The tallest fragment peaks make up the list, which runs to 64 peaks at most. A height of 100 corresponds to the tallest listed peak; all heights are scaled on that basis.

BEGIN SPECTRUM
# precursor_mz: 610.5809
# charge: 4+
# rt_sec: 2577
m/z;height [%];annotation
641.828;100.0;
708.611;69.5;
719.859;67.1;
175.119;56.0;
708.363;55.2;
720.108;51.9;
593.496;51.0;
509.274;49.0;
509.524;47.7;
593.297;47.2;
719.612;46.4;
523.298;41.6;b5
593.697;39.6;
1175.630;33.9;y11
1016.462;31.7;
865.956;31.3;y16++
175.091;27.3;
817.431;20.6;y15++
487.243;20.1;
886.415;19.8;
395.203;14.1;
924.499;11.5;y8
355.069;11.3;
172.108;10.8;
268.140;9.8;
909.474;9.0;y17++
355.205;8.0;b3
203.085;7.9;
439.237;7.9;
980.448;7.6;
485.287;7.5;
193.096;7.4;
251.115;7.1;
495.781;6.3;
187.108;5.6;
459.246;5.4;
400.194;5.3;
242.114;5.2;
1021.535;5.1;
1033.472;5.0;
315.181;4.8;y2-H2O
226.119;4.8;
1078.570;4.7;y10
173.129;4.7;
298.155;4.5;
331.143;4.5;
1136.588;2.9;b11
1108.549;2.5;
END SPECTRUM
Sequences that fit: {"RPTPAVSPGSWKPGPPGSPRPWK": "probable"}
Modifications: none
Calculated mass: 2438.2971 Da
Mass error: -1.1 ppm
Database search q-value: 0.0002
Protein: Chromosome alignment-maintaining phosphoprotein 1 (Champ1, Q8K327)
Location: 292-314
Neutral mass: 2438.294 Da

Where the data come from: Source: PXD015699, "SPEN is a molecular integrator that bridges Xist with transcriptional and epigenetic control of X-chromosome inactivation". Organism(s): Mus musculus. Experimental condition: material: nuclear extract; extract: GFP-trap immunoprecipitate. The digesting enzyme was trypsin. Instrument: Q Exactive HF-X; fragmentation: HCD.